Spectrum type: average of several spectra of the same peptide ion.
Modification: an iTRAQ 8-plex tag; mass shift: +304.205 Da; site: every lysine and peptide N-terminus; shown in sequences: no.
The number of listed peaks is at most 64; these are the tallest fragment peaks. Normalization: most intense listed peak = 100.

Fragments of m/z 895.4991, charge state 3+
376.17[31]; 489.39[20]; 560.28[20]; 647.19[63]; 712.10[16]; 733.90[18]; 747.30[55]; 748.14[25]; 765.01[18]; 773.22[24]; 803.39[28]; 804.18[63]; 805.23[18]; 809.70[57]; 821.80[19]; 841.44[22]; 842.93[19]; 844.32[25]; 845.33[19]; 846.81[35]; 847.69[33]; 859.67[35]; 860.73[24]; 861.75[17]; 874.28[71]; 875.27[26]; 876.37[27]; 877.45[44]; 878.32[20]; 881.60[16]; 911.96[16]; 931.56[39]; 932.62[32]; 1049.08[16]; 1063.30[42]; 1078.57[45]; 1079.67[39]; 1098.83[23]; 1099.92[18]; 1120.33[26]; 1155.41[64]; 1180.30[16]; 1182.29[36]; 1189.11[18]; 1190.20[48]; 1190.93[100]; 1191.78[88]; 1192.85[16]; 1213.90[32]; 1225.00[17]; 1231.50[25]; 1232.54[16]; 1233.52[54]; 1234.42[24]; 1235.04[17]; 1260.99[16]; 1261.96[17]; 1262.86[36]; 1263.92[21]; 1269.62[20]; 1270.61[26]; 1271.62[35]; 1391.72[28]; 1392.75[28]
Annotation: 844.32 y9; 931.56 y10; 1078.57 y11; 1262.86 y13; 1391.72 y14; 1063.30 y18++; 1098.83 y19++; 1155.41 y20++; 376.17 b1; 489.39 b2; 560.28 b3; 712.10 b8++; 804.18 b10++; 877.45 b11++; 1049.08 b15++; 1120.33 b17++; 647.19 y16+++ or b7++; 1079.67 y11 isotope; 1263.92 y13 isotope; 1392.75 y14 isotope
Best candidate: ALAGQ[Deamidated]KDEALFSANAAALASR
Posterior probability: 99%
Other contenders: nothing close
Mods: deamidation on Q5 | Chemical formula: C103[13C]14H194N32[15N]2O37 | Theoretical neutral mass: 2683.4755 Da | Cleavages seen: 10 of 20 | Organism: Arabidopsis thaliana

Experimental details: The sample was sourced from Arabidopsis thaliana. Peptides were fragmented with CID. Fragment m/z values are accurate only to about 0.5.